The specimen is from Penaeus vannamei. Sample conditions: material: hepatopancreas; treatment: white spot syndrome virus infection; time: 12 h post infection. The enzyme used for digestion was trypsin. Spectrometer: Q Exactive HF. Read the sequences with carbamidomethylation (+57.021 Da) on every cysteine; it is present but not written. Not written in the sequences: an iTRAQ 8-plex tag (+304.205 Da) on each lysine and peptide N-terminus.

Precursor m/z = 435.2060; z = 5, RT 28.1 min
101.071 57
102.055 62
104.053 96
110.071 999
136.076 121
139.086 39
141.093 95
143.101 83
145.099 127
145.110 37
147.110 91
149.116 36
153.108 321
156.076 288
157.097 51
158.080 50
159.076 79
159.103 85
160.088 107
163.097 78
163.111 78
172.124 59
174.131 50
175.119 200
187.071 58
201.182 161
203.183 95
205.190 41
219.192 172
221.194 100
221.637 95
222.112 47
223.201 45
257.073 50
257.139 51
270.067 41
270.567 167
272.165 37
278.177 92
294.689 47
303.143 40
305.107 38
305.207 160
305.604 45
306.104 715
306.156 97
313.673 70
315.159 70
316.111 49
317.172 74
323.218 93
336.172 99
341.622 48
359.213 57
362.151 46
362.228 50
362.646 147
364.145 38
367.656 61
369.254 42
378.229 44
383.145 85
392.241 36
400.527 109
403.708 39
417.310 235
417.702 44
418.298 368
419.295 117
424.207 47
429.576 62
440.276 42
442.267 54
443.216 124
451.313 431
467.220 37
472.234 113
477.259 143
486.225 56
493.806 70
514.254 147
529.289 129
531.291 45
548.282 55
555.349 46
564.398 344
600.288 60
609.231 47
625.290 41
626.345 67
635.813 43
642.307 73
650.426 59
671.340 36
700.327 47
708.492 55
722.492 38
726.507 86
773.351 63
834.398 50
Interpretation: GDHGYHLDAEMQAHMR
Confidence in the match: secure, 99%
Calculated monoisotopic mass: 2170.9943 Da
Mass error: -0.3 ppm
Bond coverage: 13 of 15
Organism: Penaeus vannamei
Stretches of unproven order: H3-G4, L7-D8
Marked peaks: 101.071 (imm. Q); 102.055 (imm. E); 104.053 (imm. M); 110.071 (imm. H); 136.076 (imm. Y); 175.119 (y1); 222.112 (y3^2); 306.156 (y2); 316.111 (int. DAE); 336.172 (b4^2); 362.228 (b1); 400.527 (b8^3); 417.702 (b5^2); 424.207 (b9^3); 443.216 (y3); 467.220 (b10^3); 477.259 (b2); 486.225 (b6^2); 514.254 (y4); 600.288 (b8^2); 625.290 (y5-NH3); 635.813 (b9^2); 642.307 (y5); 671.340 (b4); 700.327 (b10^2); 773.351 (y6); 834.398 (b5)